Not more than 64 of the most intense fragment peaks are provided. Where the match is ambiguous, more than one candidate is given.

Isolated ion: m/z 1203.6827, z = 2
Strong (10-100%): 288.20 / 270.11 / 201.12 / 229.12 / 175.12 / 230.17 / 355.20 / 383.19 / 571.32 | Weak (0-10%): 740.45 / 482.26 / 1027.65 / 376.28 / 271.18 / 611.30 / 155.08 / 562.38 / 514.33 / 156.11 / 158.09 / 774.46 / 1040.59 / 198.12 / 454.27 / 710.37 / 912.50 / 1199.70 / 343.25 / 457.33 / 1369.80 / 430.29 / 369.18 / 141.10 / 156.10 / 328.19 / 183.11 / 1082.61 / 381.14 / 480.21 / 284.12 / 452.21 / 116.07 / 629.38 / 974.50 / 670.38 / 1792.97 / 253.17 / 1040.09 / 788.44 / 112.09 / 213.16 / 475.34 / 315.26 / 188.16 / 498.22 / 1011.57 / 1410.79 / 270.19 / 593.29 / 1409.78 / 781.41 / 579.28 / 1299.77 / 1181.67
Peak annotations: y1 175.12, y2 288.20, y5 571.32, y6 670.38, y7 1027.65, y9 1199.70, y11 1369.80, y18^2 1040.09, b2 229.12, b3 328.19, b5 482.26, b7 710.37, y1-17 158.09, y2-18 270.19, y2-17 271.18, b6-18 579.28, a2 201.12, a5 454.27, PG internal 155.08, IV internal 213.16, PGD internal 270.11, PAD internal 284.12, VPGD internal 369.18, PGDI internal 383.19, K[+229.1629]V internal 457.33, PGDIVE internal 611.30, VGDK[+229.1629] internal 629.38, imm. R-17 112.09, tag ion 230.17, y18^2 iso1 1040.59
Assignment: DIVPGDIVEVAVGDK[+229.1629]VPADIR (likely, 75%); else DIVPGDIVEVAVGDK[+229.1629]VPADLR (unlikely, 25%)

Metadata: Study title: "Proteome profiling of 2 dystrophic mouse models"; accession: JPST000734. Sampled organism(s): Mus musculus. Conditions of this sample: strain: C57BL/6 background; material: tibialis anterior muscle; health: mixed: healthy and Duchenne muscular dystrophy models; time: 80 weeks of age; multiplexed genotypes: wild type, mdx, mdx52 (3 mice each); fraction: IEF fraction 07. Cleaved with trypsin. The spectra come from Q Exactive, and fragmentation was by HCD.